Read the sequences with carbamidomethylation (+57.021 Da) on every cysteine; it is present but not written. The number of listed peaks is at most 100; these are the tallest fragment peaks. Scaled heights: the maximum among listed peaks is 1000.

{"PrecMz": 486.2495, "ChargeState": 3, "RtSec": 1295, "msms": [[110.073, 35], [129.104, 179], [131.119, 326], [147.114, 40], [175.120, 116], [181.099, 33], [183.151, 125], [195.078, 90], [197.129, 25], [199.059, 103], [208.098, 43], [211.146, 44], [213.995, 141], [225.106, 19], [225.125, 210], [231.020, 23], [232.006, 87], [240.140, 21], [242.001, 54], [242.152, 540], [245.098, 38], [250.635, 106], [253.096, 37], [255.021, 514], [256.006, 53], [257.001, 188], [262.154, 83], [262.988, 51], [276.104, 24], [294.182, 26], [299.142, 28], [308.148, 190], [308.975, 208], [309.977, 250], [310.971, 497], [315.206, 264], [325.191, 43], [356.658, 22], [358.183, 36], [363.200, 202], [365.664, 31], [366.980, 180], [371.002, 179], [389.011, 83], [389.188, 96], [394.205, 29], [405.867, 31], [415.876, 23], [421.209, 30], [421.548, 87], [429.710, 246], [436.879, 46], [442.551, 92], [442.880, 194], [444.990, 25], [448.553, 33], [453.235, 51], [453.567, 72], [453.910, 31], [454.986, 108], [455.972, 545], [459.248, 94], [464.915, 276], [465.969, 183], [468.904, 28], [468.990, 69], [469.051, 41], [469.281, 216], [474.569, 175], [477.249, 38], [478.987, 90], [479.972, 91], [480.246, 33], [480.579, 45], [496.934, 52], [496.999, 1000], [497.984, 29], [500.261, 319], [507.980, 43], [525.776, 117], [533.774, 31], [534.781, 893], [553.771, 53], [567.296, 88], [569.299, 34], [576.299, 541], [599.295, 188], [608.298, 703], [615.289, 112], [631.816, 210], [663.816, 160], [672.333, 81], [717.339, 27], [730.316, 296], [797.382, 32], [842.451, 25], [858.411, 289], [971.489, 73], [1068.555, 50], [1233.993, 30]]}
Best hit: LQM(+15.99)PLKDDHTSR (confident, 99%)
Modified residues: oxidation on M3 | Formula: C60H101N19O21S | Error: +8.7 ppm | Share of listed intensity explained: 45% | Bonds covered: 11 of 11 | Species: Homo sapiens | Neutral mass: 1455.727 Da | Order not shown by the fragments: none
Marked peaks: {"110.073": "imm H", "175.120": "y1", "225.125": "b2-17", "242.152": "b2", "250.635": "y4^2", "262.154": "y2", "299.142": "y5-18^2", "308.148": "y5^2", "325.191": "b3-64", "356.658": "y6-18^2", "358.183": "int. M(+15.99)PL", "363.200": "y3", "365.664": "y6^2", "389.188": "b3", "405.867": "y10^3", "429.710": "y7^2", "448.553": "y11^3", "464.915": "precursor-64^3", "477.249": "y8-18^2", "480.246": "precursor-18^3", "480.579": "precursor-17^3", "500.261": "y4", "525.776": "y9-18^2", "534.781": "y9^2", "569.299": "int. PLKDD", "576.299": "y10-64^2", "599.295": "y10-18^2", "608.298": "y10^2", "615.289": "y5", "663.816": "y11-17^2", "672.333": "y11^2", "730.316": "y6", "842.451": "b7", "858.411": "y7", "971.489": "y8", "1068.555": "y9"}

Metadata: Organism of origin: Homo sapiens. Proteins were subjected to digestion with trypsin. Spectra were acquired by HCD fragmentation.